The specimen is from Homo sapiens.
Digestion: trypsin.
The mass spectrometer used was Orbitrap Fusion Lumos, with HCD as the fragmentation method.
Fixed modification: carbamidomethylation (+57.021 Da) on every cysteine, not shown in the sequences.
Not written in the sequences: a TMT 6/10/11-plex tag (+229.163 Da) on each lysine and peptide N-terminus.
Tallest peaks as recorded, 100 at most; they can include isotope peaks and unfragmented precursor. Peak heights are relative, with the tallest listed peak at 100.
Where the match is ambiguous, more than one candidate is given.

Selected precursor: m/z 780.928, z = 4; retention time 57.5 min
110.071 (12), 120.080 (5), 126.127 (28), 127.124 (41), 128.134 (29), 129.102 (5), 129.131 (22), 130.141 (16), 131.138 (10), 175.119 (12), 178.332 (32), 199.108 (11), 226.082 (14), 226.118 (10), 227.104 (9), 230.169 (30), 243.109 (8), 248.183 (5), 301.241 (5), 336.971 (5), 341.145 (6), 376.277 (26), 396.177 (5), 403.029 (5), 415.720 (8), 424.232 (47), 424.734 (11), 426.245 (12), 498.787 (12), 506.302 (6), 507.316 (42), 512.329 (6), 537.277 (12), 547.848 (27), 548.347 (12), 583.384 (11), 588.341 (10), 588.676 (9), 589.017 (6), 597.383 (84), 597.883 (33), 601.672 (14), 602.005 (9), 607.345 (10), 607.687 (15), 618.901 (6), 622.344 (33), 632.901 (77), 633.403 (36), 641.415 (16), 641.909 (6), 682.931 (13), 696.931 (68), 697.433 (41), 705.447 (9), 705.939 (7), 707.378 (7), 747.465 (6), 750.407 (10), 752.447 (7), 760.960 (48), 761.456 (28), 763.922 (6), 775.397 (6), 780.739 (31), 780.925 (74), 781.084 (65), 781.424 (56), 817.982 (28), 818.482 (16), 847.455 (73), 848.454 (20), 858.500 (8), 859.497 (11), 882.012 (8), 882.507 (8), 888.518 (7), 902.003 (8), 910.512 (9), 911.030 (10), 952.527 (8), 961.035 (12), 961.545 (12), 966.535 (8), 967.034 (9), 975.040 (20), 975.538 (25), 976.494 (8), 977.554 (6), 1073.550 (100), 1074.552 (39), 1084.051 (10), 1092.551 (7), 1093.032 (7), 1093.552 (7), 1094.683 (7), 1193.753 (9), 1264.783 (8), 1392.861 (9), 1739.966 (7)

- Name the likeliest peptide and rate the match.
  * VLRPQVTAVAQQNQGEVPEPQDMK (0.99)

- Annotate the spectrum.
    376.277 y(1)
  507.316 y(2)
  622.344 y(3)
  750.407 y(4)
  847.455 y(5)
  424.232 y(5)^2
  976.494 y(6)
  1073.550 y(7)
  537.277 y(7)^2
  512.329 b(7)^2
  1094.683 b(8)
  547.848 b(8)^2
  1193.753 b(9)
  597.383 b(9)^2
  1264.783 b(10)
  632.901 b(10)^2
  1392.861 b(11)
  696.931 b(11)^2
  760.960 b(12)^2
  817.982 b(13)^2
  882.012 b(14)^2
  910.512 b(15)^2
  975.040 b(16)^2
  415.720 y(5)-NH3^2
  752.447 b(12)-NH3^2
  902.003 b(15)-NH3^2
  966.535 b(16)-NH3^2
  301.241 a(1)
  780.925 prec^4
  199.108 PE-CO internal
  226.118 PQ internal
  227.104 PE internal
  243.109 QN internal
  341.145 PQD internal
  230.169 cleaved tag
  126.127 reporter
  127.124 reporter
  128.134 reporter
  129.131 reporter
  130.141 reporter
  131.138 reporter
  424.734 y(5)^2 M+1
  548.347 b(8)^2 M+1
  597.883 b(9)^2 M+1
  633.403 b(10)^2 M+1
  697.433 b(11)^2 M+1
  761.456 b(12)^2 M+1
  818.482 b(13)^2 M+1
  848.454 y(5) M+1
  882.507 b(14)^2 M+1
  967.034 b(16)-NH3^2 M+1
  975.538 b(16)^2 M+1
  1074.552 y(7) M+1

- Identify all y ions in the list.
  y1, y2, y3, y4, y5, y6 and y7.

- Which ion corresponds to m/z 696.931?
  m/z 696.931, ion b(11)^2, the first 11 residues (VLRPQVTAVAQ), charge 2+.

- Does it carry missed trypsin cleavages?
  None were missed.

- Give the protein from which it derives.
  Cytoplasmic dynein 1 heavy chain 1 (DYNC1H1, Q14204), residues 483 to 506.